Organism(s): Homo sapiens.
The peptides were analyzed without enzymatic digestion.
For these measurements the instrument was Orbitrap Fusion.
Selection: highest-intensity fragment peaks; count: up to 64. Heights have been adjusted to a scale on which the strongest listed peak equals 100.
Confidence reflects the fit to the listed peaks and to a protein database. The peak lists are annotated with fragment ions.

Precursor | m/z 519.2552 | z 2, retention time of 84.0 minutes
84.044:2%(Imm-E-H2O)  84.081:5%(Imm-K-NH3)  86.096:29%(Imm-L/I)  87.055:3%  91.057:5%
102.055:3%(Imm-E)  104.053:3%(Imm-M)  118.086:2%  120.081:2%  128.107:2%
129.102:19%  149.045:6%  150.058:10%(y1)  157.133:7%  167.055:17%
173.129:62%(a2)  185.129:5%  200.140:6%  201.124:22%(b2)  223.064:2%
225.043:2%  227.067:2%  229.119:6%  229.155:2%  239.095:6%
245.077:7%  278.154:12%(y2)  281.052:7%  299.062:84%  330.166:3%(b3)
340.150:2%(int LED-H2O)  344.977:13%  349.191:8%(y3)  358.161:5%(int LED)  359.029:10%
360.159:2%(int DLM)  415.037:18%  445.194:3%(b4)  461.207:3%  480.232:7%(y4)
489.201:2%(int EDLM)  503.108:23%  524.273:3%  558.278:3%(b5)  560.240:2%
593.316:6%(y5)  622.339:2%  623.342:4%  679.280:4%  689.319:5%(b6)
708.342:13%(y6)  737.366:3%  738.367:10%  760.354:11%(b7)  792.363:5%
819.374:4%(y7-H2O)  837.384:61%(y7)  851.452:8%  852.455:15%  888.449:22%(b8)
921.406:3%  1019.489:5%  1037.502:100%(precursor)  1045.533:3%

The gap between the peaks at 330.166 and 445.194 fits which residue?
It works out to 115.028, which fits aspartate (D) (residue mass 115.027).

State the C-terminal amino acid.
Methionine (M)

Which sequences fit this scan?
SLEDLMAKM
Chance of being right: 0.99
Other contenders: none found